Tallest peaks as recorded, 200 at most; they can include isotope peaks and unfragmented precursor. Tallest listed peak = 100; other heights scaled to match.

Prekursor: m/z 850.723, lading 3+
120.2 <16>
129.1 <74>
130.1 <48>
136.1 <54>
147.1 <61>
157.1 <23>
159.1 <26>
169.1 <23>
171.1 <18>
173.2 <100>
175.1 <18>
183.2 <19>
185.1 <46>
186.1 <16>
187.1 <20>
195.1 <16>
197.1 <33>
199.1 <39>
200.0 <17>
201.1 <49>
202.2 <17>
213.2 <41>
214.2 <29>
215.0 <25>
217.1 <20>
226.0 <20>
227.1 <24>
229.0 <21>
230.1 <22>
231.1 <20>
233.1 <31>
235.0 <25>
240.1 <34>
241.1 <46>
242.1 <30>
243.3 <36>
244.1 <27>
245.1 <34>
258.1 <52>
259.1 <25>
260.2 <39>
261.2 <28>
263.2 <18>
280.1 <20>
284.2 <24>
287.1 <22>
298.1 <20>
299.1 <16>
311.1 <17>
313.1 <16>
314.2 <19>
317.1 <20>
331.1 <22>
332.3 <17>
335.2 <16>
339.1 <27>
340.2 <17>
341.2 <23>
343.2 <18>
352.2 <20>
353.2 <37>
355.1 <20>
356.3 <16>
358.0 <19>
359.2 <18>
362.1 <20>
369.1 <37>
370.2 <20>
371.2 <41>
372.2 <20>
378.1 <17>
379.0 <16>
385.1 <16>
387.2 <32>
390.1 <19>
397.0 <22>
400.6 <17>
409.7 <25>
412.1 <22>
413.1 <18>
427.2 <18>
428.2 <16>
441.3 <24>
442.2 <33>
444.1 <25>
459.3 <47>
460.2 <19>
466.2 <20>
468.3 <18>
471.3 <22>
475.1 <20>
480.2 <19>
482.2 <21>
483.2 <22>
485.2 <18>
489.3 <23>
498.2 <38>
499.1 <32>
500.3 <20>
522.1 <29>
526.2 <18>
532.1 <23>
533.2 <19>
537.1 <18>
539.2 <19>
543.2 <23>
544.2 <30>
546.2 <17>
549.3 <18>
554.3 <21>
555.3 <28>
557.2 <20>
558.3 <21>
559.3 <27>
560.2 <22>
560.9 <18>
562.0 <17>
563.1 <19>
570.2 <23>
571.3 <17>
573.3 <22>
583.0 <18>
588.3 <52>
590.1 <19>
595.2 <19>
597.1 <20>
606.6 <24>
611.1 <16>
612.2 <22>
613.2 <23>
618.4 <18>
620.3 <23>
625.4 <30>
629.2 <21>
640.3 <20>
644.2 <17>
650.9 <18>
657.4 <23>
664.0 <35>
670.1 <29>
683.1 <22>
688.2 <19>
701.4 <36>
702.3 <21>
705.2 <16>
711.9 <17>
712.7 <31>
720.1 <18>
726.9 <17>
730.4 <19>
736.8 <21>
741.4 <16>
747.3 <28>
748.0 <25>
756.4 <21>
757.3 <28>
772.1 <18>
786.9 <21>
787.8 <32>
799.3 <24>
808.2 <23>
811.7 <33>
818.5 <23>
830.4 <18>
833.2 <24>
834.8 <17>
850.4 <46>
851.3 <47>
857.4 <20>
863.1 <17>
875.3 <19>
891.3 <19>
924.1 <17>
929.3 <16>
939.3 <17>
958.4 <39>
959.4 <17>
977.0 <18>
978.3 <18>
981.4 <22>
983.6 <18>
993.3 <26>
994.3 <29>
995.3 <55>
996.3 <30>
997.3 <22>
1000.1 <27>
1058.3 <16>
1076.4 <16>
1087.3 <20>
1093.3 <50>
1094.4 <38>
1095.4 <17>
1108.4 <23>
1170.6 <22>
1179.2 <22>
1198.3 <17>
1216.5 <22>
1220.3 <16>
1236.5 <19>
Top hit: VPS(ph)PVSSEDDLQEEEQLEQAIK [65%]; or VPSPVS(ph)SEDDLQEEEQLEQAIK [20%]; or VPSPVSS(ph)EDDLQEEEQLEQAIK [10%]
From protein: Secretogranin-2 (Scg2, Q03517)
Residues: 527-548
Observed mass: 2549.147 Da
Fragment matches under the best match: 147.1 -> y1 | 260.2 -> y2 | 459.3 -> y4 | 588.3 -> y5 | 701.4 -> y6 | 958.4 -> y8 | 1216.5 -> y10 | 786.9 -> y13 2+ | 197.1 -> b2 | 978.3 -> b9 | 129.1 -> y1-H2O | 549.3 -> b6-H3PO4 | 629.2 -> b6-H2O | 748.0 -> b14-H3PO4 2+ | 787.8 -> b14-H2O 2+ | 169.1 -> a2 | 460.2 -> y4 M+1 | 702.3 -> y6 M+1 | 959.4 -> y8 M+1

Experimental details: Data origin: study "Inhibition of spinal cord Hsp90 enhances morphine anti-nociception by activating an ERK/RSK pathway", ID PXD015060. This one is from Mus musculus. Sample conditions: material: spinal cord lysate; extract: SDS-PAGE gel slice, in-gel trypsin digest. Data were collected on Orbitrap Fusion Lumos. The fragment scans are low resolution (about ±0.5 m/z).